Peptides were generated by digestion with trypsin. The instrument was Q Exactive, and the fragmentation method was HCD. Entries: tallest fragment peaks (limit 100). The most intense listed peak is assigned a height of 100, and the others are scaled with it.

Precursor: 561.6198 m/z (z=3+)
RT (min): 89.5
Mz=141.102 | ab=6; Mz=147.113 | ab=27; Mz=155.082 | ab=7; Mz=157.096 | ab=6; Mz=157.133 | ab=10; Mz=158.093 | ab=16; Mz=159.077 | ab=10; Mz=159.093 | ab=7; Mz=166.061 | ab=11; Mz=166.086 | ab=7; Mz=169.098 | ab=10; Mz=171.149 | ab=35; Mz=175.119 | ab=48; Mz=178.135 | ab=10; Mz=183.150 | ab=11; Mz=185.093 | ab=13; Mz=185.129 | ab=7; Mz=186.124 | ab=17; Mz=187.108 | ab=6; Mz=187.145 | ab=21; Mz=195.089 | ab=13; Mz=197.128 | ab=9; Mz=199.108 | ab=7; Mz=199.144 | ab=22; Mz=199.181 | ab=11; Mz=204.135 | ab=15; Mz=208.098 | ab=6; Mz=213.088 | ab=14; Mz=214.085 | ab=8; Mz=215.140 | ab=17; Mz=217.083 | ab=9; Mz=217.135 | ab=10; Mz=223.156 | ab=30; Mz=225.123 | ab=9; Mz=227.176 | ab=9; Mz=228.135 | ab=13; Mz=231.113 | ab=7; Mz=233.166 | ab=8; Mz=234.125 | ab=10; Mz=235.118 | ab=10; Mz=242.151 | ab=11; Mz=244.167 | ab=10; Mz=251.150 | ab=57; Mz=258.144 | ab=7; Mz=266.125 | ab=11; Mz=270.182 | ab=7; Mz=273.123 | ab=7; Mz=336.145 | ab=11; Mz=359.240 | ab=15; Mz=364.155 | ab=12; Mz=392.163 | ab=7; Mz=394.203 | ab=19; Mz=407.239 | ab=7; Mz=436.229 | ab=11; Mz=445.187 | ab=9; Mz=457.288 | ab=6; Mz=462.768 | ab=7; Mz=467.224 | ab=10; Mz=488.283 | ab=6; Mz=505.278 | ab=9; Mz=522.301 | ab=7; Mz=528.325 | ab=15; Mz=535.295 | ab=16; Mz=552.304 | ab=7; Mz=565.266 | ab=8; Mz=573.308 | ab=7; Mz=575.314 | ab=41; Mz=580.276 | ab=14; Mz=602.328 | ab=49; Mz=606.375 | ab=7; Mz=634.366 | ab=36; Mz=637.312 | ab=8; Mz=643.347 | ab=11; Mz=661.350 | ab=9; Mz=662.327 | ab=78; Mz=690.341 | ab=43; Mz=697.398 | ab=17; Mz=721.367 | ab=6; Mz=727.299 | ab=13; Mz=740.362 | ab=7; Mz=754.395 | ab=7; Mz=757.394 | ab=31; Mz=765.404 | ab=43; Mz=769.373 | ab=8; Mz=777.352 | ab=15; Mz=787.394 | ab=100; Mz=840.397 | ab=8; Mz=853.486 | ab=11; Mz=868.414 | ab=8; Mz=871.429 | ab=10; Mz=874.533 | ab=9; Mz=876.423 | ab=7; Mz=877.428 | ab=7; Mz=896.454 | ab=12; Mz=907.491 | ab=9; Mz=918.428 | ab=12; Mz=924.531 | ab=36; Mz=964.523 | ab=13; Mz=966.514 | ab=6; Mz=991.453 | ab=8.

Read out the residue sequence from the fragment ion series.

Given a precursor m/z of 561.6198 and a charge of 3+, the neutral mass equals 1681.838 Da.

Reading the y ions from the C-terminus, with water plus a proton (19.018) as the start:
y1 175.119: +156.101 = R
y3 359.240: +184.121 = possibly A + L/I (order not shown)
y4 488.283: +129.043 = E
y5 575.314: +87.031 = S
y6 690.341: +115.027 = D
y7 787.394: +97.053 = P
y8 918.428: +131.034 = M
From the last y ion to the intact peptide (MH+): 764.42 = a gap (residues unknown)

b ladder, starting at 1.007 for a proton, read from the N-terminus:
b? 157.096: +156.089 = possibly R, or G + V (order not shown)
b? 270.182: +113.086 = L/I
b? 407.239: +137.057 = H
b? 535.295: +128.056 = Q
b? 634.366: +99.071 = V
b? 765.404: +131.038 = M
b? 896.454: +131.050 = M

These steps get as far as [156.089 Da]LHQVMMPDSE[184.121 Da]R, leaving the gaps open. Mass does not tell L from I, so L stands for either.

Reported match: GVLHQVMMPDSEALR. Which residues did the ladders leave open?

GV weighs 156.090, for the gap of 156.089.
AL weighs 184.121, for the gap of 184.121.
Its calculated mass is 1681.828 Da, and the precursor gives 1681.838.

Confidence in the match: 0.99
What each peak is: 175.119 -> y1; 359.240 -> y3; 488.283 -> y4; 575.314 -> y5; 690.341 -> y6; 787.394 -> y7; 394.203 -> y7^2; 918.428 -> y8; 157.096 -> b2; 270.182 -> b3; 407.239 -> b4; 535.295 -> b5; 634.366 -> b6; 765.404 -> b7; 896.454 -> b8; 158.093 -> y1-17; 606.375 -> a6